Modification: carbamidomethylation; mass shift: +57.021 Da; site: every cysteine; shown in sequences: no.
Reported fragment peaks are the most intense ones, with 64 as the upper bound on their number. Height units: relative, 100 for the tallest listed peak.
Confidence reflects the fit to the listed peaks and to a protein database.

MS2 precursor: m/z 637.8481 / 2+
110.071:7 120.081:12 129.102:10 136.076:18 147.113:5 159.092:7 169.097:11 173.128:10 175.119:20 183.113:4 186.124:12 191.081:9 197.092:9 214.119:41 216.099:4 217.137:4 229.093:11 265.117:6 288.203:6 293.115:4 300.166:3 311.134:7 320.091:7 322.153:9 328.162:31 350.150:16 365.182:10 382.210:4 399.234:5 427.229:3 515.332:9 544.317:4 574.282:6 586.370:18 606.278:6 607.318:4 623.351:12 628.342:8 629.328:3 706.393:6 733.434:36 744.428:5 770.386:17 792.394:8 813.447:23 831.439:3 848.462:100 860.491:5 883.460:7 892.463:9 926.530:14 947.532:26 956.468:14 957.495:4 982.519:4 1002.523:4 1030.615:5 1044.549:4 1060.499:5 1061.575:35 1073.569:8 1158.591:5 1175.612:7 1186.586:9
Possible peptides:
* VNNVDFANIIR	99%
Modified residues: none
Calculated monoisotopic mass: 1273.6779 Da
Mass error: +2.9 ppm
Explained intensity: 55%
Bonds covered: 9 of 10
Order taken from the database: N8-I9
Ions assigned: 175.119 -> y1, 288.203 -> y2, 515.332 -> y4, 586.370 -> y5, 733.434 -> y6, 848.462 -> y7, 947.532 -> y8, 1061.575 -> y9, 1175.612 -> y10, 214.119 -> b2, 328.162 -> b3, 427.229 -> b4, 831.439 -> y7-NH3, 1044.549 -> y9-NH3, 1158.591 -> y10-NH3, 197.092 -> b2-NH3, 311.134 -> b3-NH3, 186.124 -> a2, 300.166 -> a3, 399.234 -> a4, 629.328 -> precursor-NH3^2, 229.093 -> internal-NN, 120.081 -> Imm-F
Another precursor seems to contribute: DGM(ox)WM(ox)SFLTR (2+), giving 320.091 -> b3, 623.351 -> y5, 770.386 -> y6, 956.468 -> y7

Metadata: Species of origin: Scophthalmus maximus. Protease for the digest: trypsin. MS2 spectra: HCD, acquired on Q Exactive HF.